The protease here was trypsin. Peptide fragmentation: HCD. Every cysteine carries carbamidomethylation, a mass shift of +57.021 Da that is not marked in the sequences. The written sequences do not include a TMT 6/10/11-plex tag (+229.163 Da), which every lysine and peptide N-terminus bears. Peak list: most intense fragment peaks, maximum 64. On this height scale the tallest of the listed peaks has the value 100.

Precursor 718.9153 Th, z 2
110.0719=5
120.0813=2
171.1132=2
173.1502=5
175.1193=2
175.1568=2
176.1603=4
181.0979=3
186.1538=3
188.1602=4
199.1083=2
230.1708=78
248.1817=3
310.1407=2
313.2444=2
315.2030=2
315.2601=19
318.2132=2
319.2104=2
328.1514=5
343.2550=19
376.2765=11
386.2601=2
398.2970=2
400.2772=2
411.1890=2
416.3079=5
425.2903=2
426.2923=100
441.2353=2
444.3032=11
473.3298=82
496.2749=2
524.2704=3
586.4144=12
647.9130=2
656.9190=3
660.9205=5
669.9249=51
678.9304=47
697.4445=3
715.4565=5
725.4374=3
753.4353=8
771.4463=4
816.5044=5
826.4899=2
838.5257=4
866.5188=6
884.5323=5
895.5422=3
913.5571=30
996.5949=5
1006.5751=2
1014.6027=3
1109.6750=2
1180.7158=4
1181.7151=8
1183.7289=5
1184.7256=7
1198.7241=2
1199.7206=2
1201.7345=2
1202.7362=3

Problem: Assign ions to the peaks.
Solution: 376.2765 (y1 +K), 473.3298 (y2 +P), 586.4144 (y3 +L), 715.4565 (y4 +E), 816.5044 (y5 +T), 913.5571 (y6 +P), 343.2550 (b1 +I), 524.2704 (b2 +T[Phospho]), 697.4445 (y4-H2O), 895.5422 (y6-H2O), 996.5949 (y7-H3PO4), 426.2923 (b2-H3PO4), 753.4353 (b5-H3PO4), 866.5188 (b6-H3PO4), 315.2601 (a1), 496.2749 (a2), 669.9249 (precursor-H3PO4++), 171.1132 (int(PT-CO)), 181.0979 (int(PT-H2O)), 199.1083 (int(PT)), 310.1407 (int(PTE-H2O)), 328.1514 (int(PTE)), 441.2353 (int(PTEL)), 230.1708 (intact tag)

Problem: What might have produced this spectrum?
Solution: {"IT[Phospho]PTELPK": "99%"}

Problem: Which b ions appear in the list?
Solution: b1 and b2.

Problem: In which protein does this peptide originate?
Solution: Intersectin-1 (Itsn1, Q9Z0R4), residues 1136 to 1143.

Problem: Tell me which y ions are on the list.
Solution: y1, y2, y3, y4, y5 and y6.